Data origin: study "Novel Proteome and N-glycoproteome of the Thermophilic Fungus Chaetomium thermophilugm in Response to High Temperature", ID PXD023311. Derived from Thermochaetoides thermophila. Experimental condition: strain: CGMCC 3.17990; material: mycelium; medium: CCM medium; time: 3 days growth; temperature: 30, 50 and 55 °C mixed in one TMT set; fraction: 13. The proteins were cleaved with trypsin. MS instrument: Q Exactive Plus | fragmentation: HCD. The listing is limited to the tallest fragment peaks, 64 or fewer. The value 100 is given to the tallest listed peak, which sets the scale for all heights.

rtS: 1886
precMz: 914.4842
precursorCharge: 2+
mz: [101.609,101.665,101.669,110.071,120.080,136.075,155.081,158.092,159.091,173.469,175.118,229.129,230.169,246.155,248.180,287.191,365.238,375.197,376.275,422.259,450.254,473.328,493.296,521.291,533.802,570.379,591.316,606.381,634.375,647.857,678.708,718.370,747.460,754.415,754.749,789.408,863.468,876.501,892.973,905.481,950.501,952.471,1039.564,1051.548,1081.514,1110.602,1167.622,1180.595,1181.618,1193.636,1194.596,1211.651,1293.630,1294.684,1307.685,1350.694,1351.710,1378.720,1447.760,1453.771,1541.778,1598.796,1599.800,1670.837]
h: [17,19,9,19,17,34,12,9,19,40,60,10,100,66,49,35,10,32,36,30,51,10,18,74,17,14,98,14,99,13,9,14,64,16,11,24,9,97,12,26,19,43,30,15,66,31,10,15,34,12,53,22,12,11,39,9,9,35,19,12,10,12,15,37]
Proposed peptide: (tmt)-GYALIEYATLEEAR
Certainty: almost certain
PTMs: a TMT 6/10/11-plex tag on the N-terminus | Formula: C80[13C]4H131N18[15N]O26 | Theoretical neutral mass: 1826.9617 Da | Intensity explained: 64% | Bonds covered: 12 of 13 | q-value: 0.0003 | Source protein: Putative RNA binding protein (CTHT_0073330, G0SHT8) | Species: Chaetomium thermophilum
Peaks accounted for: 136.075 imm. Y, 158.092 y1-NH3, 175.118 y1, 229.129 y2-NH3, 230.169 cleaved tag, 246.155 y2, 287.191 b1, 375.197 y3, 422.259 a2, 450.254 b2, 493.296 a3, 521.291 b3, 606.381 a4, 634.375 b4, 718.370 y6, 747.460 b5, 789.408 y7, 876.501 b6, 905.481 prec-H2O^2+, 952.471 y8, 1039.564 b7, 1081.514 y9, 1110.602 b8, 1193.636 b9-H2O, 1194.596 y10, 1211.651 b9, 1307.685 y11, 1378.720 y12, 1453.771 b11, 1541.778 y13